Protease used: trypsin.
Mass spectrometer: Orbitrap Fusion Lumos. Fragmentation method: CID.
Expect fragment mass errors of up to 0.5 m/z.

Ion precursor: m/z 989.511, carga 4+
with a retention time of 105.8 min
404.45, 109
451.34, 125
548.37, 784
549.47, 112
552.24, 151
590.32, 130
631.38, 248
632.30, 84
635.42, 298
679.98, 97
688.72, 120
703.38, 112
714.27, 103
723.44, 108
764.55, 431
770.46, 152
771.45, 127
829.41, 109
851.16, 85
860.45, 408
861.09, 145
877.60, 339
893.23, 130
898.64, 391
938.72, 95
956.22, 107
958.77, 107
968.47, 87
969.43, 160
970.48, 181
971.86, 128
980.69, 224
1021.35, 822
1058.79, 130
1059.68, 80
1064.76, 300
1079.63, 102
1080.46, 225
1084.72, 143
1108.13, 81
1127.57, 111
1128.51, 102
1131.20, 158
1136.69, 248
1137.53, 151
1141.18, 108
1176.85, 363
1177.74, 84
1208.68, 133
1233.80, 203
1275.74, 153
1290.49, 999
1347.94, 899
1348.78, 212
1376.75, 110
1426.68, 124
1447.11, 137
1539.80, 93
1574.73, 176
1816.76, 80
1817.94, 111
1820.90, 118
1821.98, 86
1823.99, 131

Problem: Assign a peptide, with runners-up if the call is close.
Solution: (+304.21)-ENIEK(+304.21)DEDDVDQELANIDPTWIESPK(+304.21), probability 0.99

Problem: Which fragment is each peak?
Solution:
y1	451.34
b2 or y2	548.37
y8^2	631.38
y3	635.42
y4	764.55
y5	877.60
b10^2	898.64
b11^2	956.22
b13^2	1084.72
b14^2	1141.18
b15^2	1176.85
b16^2	1233.80
b17^2	1290.49
b18^2	1347.94
y9	1376.75
b20^2	1447.11
b21^2	1539.80

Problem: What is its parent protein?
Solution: SRSF protein kinase 2 (SRPK2, P78362), residues 357 to 382.

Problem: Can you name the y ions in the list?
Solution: y1, y3, y4, y5, y8 and y9.

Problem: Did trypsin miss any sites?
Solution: No cut occurred after K5, so the count is 1.

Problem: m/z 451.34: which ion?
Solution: m/z 451.34: y1, the last residue (K), charge 1+.